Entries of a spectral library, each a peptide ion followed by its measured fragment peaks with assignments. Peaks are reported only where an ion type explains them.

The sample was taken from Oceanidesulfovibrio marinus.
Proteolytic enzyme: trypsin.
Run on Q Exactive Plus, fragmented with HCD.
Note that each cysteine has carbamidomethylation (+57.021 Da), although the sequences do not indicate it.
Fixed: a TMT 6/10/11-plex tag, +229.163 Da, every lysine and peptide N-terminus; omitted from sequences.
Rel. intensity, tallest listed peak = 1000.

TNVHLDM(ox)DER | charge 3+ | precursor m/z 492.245
110.072 | 1000 immonium H
304.162 | 700 y2
544.330 | 589 b3
341.198 | 466 b4^2
470.912 | 314 precursor-CH4SO^3
445.261 | 273 b2
175.119 | 268 y1
730.338 | 233 y6-CH4SO
617.254 | 209 y5-CH4SO
516.335 | 208 a3
455.254 | 162 b6^2
681.390 | 98 b4
586.284 | 98 b8^2
794.334 | 89 y6
502.225 | 88 y4-CH4SO
681.252 | 86 y5
397.740 | 69 b5^2
230.170 | 54 cleaved tag
434.201 | 43 y7-CH4SO^2
566.220 | 35 y4
158.093 | 35 y1-NH3
112.087 | 35 immonium R-NH3
466.201 | 27 y7^2
251.150 | 26 internal HL
How sure: 0.99